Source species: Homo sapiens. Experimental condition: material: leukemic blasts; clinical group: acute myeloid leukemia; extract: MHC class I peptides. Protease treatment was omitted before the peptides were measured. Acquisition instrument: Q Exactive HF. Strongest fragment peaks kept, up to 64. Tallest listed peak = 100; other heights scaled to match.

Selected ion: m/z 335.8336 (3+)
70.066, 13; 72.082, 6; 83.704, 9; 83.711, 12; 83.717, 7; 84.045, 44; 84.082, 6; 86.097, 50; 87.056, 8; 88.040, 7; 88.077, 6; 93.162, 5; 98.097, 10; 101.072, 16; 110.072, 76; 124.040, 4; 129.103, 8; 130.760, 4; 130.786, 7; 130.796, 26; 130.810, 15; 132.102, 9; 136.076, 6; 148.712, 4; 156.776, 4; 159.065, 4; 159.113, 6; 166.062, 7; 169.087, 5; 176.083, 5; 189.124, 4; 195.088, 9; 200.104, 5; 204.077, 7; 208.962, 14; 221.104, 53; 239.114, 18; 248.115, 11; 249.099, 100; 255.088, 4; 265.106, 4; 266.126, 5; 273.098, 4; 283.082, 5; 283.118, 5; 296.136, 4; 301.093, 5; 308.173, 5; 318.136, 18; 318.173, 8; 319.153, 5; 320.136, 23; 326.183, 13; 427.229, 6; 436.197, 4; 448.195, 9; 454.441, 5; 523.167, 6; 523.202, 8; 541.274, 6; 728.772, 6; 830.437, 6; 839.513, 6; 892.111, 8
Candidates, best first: {"QHAQNTHGL": "99%"}
Modified residues: none; Molecular formula: C41H64N16O14; Theoretical neutral mass: 1004.4788 Da; Precursor error: +0.2 ppm; Matched intensity: 61%; Cleavages seen: 7 of 8; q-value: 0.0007; Species: Homo sapiens
Ions assigned:
70.066, 13 [n/a]; 72.082, 6 [n/a]; 83.704, 9 [n/a]; 83.711, 12 [n/a]; 83.717, 7 [n/a]; 84.045, 44 [imm Q-NH3]; 84.082, 6 [n/a]; 86.097, 50 [imm L/I]; 87.056, 8 [imm N]; 88.040, 7 [n/a]; 88.077, 6 [n/a]; 93.162, 5 [n/a]; 98.097, 10 [n/a]; 101.072, 16 [a1]; 110.072, 76 [imm H]; 124.040, 4 [n/a]; 129.103, 8 [n/a]; 130.760, 4 [n/a]; 130.786, 7 [n/a]; 130.796, 26 [n/a]; 130.810, 15 [n/a]; 132.102, 9 [y1]; 136.076, 6 [n/a]; 148.712, 4 [n/a]; 156.776, 4 [n/a]; 159.065, 4 [n/a]; 159.113, 6 [n/a]; 166.062, 7 [n/a]; 169.087, 5 [b3++]; 176.083, 5 [n/a]; 189.124, 4 [y2]; 195.088, 9 [internal HG]; 200.104, 5 [internal AQ]; 204.077, 7 [n/a]; 208.962, 14 [n/a]; 221.104, 53 [internal TH-H2O]; 239.114, 18 [internal TH]; 248.115, 11 [b2-H2O]; 249.099, 100 [b2-NH3]; 255.088, 4 [n/a]; 265.106, 4 [n/a]; 266.126, 5 [b2]; 273.098, 4 [n/a]; 283.082, 5 [n/a]; 283.118, 5 [n/a]; 296.136, 4 [internal THG]; 301.093, 5 [n/a]; 308.173, 5 [y3-H2O]; 318.136, 18 [n/a]; 318.173, 8 [n/a]; 319.153, 5 [b3-H2O]; 320.136, 23 [b3-NH3]; 326.183, 13 [y3]; 427.229, 6 [y4]; 436.197, 4 [n/a]; 448.195, 9 [b4-NH3]; 454.441, 5 [n/a]; 523.167, 6 [n/a]; 523.202, 8 [n/a]; 541.274, 6 [y5]; 728.772, 6 [n/a]; 830.437, 6 [n/a]; 839.513, 6 [n/a]; 892.111, 8 [n/a]